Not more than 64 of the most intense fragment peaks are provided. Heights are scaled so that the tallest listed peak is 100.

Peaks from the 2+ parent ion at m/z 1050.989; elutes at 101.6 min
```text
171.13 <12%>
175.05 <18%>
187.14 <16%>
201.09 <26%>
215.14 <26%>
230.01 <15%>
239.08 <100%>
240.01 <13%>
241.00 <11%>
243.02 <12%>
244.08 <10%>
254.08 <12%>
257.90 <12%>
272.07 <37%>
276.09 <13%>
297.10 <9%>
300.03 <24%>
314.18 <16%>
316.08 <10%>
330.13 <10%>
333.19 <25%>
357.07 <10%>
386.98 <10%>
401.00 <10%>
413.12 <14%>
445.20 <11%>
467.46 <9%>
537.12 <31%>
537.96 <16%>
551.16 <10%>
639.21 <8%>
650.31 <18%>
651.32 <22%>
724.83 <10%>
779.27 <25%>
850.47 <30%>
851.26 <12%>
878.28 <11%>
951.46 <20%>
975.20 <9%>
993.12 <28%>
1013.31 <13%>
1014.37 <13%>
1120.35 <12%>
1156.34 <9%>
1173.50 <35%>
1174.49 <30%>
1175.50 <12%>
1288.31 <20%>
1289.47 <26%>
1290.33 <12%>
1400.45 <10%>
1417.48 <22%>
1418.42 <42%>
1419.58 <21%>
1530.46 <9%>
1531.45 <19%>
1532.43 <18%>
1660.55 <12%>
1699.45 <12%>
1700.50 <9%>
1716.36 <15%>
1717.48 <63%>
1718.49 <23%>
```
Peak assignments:
y1 +R: 175.05
y2 +T: 276.09
y3 +G: 333.19
y5 +GF: 537.12
y6 +L: 650.31
y7 +E: 779.27
y8 +A: 850.47
y9 +Y: 1013.31
y10 +C[Carbamidomethyl]: 1173.50
y11 +D: 1288.31
y12 +E: 1417.48
y13 +L: 1530.46
b3 +AAE: 272.07
y3-NH3: 316.08
y12-NH3: 1400.45
b3-H2O: 254.08
a4: 357.07
y10 iso1: 1174.49
Top candidate: AAEIGELEDC[Carbamidomethyl]YAELGFGTR
Certainty: near certain, 99%
Calculated monoisotopic mass: 2099.9470 Da
Precursor neutral mass: 2099.963 Da
Stretches of unproven order: A1-E3, I4-E6, G15-F16

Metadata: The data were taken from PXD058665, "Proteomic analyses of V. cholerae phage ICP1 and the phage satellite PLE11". Organisms in this study: Vibrio cholerae O1 biovar El Tor str. N16961 and Vibrio phage ICP1_2006_E. Sample conditions: strain: ICP1_2006_Dha_E deltaCRISPR deltacas2-3; material: purified ICP1 virions; genotype: PLE-negative host; treatment: infection with ICP1_2006_Dha_E deltaCRISPR deltacas2-3 at MOI 2.5. enzyme=trypsin. Run on Orbitrap Fusion Lumos, fragmented with HCD. Low-resolution MS/MS; allow 0.5 m/z on fragment masses.